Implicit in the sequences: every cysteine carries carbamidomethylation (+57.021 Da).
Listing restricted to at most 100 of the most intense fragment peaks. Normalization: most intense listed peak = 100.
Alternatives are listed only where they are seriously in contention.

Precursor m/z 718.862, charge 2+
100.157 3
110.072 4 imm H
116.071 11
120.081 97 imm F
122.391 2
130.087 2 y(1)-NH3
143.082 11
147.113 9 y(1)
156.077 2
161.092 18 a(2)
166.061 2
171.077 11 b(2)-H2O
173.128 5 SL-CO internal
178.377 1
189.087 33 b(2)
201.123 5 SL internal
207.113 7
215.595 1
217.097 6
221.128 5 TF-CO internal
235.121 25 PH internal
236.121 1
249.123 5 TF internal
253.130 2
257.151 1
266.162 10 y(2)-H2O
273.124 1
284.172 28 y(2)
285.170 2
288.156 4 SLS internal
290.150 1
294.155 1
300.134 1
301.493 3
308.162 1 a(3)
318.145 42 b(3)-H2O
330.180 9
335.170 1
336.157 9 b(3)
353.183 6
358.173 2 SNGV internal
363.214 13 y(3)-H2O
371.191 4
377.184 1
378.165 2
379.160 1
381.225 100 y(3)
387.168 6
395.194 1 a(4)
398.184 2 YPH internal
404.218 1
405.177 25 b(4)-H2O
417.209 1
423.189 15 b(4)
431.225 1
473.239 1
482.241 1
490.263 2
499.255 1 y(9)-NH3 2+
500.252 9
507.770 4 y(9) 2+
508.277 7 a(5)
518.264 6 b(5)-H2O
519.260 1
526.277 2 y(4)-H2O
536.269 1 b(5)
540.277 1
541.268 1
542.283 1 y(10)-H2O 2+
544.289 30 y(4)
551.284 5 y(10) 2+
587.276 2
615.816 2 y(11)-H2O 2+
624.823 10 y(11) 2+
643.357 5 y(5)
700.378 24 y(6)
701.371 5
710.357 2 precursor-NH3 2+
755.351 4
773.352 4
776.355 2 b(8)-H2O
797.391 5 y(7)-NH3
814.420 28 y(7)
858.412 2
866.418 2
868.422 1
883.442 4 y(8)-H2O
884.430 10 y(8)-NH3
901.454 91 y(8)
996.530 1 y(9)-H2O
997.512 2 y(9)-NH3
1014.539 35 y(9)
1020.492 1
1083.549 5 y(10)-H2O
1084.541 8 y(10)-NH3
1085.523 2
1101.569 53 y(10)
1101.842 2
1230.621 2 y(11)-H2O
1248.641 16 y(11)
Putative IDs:
  STFSLSNGVYPHK: 99%
PTMs: none; Intensity explained: 86%; Bond coverage: 11 of 12; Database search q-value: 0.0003; Precursor neutral mass: 1435.709 Da; Residues the ladder does not order: S1-T2

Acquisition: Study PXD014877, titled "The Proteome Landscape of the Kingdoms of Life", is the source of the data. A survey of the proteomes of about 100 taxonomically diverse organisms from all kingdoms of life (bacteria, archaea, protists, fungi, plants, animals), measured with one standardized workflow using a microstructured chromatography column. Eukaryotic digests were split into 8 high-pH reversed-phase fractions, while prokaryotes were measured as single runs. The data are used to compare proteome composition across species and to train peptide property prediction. Conditions of this sample: organism: Gallus gallus; fraction: high-pH fraction 7. The digestion used trypsin. Instrument: Q Exactive; fragmentation: HCD.